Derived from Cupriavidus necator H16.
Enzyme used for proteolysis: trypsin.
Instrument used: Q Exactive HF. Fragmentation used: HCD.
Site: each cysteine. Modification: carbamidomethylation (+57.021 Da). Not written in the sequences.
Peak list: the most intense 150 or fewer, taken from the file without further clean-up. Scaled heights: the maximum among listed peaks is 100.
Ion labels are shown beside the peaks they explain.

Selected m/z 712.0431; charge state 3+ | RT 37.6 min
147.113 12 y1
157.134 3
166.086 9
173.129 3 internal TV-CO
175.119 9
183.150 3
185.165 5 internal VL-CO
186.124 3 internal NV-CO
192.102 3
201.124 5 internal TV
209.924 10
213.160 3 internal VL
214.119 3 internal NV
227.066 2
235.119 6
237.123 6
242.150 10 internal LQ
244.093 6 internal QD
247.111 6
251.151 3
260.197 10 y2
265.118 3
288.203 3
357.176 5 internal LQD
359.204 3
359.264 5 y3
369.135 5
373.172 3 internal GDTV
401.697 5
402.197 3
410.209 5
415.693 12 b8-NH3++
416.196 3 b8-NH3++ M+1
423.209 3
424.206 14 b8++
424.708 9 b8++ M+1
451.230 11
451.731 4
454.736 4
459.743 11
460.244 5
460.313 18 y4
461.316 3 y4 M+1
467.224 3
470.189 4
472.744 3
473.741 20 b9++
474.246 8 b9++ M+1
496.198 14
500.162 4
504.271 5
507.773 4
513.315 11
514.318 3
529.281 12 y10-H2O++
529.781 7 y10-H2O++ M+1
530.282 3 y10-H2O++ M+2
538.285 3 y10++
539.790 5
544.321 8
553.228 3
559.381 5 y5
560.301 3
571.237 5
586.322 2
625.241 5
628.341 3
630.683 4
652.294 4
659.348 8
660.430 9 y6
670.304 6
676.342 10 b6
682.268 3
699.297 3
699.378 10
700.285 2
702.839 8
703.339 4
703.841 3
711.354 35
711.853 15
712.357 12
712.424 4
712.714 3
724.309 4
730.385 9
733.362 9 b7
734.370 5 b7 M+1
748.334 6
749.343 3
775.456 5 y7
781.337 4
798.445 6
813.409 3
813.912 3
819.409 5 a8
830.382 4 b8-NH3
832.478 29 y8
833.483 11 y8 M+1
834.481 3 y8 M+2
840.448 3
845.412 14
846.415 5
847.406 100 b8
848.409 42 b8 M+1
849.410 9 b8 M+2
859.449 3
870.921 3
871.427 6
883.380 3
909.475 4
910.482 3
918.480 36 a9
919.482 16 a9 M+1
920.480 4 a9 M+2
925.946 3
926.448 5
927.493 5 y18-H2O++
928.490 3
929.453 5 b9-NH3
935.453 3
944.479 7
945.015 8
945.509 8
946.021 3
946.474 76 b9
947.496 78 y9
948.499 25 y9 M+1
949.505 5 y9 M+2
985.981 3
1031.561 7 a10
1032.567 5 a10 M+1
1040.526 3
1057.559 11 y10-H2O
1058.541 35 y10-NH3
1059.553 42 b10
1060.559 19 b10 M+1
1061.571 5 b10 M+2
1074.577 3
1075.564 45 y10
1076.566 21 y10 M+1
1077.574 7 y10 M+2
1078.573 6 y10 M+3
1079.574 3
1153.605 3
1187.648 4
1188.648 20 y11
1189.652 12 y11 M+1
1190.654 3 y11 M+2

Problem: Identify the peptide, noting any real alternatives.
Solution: VYRDAAGNVLQDGDTVTVIK - 0.99